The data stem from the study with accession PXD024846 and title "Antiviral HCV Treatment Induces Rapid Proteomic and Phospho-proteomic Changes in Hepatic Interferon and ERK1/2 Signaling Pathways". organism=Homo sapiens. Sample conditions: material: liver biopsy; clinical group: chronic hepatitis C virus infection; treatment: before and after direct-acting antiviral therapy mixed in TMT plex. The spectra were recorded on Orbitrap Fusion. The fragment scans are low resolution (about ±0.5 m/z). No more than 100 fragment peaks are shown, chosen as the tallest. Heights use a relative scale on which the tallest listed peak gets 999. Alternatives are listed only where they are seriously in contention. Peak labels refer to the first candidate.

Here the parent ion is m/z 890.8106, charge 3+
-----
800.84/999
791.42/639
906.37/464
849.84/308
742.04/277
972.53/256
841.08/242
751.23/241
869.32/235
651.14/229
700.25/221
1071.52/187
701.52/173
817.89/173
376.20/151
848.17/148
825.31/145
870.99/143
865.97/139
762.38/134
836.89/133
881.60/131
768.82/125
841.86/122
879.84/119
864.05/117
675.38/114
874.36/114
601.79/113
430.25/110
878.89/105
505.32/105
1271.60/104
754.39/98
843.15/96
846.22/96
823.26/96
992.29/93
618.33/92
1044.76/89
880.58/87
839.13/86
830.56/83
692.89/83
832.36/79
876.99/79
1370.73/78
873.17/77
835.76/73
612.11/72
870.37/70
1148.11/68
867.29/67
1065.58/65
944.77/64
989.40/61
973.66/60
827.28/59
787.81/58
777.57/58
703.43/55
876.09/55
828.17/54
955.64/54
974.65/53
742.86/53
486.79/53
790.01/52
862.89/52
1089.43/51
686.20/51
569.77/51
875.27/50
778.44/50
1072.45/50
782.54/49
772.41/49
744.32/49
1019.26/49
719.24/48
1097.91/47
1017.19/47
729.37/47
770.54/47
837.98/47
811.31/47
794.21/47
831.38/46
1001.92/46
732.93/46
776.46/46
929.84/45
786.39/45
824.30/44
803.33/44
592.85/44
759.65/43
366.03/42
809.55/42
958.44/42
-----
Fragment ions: 376.20: y1, 430.25: b2, 505.32: y2, 601.79: b9-98(2+), 618.33: y3, 651.14: b9(2+) or b10-98(2+), 675.38: y4, 700.25: b10(2+), 751.23: b11(2+) or b12-98(2+), 762.38: y5, 770.54: b5, 791.42: b12-18(2+), 800.84: b13-98(2+) or b12(2+), 841.08: b13-18(2+), 849.84: b13(2+), 906.37: b14(2+), 972.53: y7, 973.66: y7+i, 1071.52: y8, 1072.45: y8+i, 1271.60: y10, 1370.73: y11
Suggested sequence: [TMT6plex]-EALRAS[Phospho]TM[Oxidation]DVTVVLPSGLEK[TMT6plex], 0.70; alternatively [TMT6plex]-EALRAST[Phospho]M[Oxidation]DVTVVLPSGLEK[TMT6plex], 0.30
The fragments leave the site open.
Protein match: Protein cordon-bleu (COBL, O75128) | Species: Homo sapiens | Neutral mass: 2669.410 Da